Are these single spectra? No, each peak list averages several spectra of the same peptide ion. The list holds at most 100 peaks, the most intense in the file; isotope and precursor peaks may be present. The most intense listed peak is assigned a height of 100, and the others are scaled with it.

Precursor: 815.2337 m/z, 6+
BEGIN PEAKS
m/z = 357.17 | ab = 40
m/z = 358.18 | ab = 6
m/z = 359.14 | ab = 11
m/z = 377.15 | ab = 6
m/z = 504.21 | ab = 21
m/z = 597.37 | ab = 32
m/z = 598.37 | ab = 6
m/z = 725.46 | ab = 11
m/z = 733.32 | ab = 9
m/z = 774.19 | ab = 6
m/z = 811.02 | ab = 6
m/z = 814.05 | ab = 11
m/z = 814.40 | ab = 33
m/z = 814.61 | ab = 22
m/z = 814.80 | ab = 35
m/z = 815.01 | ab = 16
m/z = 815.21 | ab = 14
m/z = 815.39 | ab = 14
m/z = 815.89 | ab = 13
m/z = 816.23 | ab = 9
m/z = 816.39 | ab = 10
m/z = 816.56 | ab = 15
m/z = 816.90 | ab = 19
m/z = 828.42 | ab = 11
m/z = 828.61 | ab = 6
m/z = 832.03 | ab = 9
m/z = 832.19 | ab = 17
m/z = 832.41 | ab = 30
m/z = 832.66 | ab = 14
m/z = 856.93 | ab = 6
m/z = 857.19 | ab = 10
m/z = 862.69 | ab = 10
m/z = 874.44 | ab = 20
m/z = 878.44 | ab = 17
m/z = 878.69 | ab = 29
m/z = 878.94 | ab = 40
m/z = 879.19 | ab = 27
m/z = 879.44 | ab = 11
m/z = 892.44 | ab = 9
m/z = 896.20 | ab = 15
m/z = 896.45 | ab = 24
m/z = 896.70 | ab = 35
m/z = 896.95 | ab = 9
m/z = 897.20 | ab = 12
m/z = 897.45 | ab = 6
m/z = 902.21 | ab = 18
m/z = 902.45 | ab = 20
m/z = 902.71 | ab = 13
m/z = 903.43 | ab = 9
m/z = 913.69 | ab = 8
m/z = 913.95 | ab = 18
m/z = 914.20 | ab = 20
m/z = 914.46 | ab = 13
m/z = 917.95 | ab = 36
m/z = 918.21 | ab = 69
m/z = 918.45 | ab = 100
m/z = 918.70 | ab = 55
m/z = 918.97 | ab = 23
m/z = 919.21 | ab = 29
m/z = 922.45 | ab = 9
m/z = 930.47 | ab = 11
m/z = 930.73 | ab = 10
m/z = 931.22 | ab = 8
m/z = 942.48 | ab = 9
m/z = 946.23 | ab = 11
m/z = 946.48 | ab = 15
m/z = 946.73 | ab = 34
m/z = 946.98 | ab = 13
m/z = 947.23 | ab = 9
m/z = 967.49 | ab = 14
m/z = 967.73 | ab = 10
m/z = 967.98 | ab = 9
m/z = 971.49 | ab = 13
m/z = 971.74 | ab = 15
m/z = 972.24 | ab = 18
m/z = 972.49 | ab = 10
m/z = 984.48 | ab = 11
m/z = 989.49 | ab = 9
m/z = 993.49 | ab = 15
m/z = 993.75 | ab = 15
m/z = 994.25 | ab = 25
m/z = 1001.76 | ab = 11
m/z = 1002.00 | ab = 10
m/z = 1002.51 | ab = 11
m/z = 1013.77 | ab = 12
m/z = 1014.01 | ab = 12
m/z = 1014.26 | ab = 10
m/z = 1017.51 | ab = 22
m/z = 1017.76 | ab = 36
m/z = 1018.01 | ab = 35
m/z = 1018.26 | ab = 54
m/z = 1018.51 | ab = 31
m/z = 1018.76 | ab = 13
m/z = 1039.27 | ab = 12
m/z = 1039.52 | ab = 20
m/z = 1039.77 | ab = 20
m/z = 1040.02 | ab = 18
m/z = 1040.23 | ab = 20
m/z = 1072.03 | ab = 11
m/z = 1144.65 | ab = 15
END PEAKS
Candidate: DIQM[Oxidation]TQSPSTLSASVGDRVTITC[Carbamidomethyl]SASSRVGYM[Oxidation]HWYQQKPGKAPK (low); DIQM[Oxidation]TQSPSTLSASVGDRVTITC[Carbamidomethyl]SASSRVGYMH[Oxidation]WYQQKPGKAPK (very low); DIQM[Oxidation]TQSPSTLSASVGDRVTITC[Carbamidomethyl]SASSRVGYMHW[Oxidation]YQQKPGKAPK (very low)
Peak identities (best match):
357.17,b3
917.95,y15²⁺
597.37,y6
504.21,b4
1144.65,y10
967.49,y16²⁺
725.46,y7
967.98,y16²⁺ M+1
733.32,b6
598.37,y6 M+1
358.18,b3 M+1

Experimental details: Dissociation method: HCD.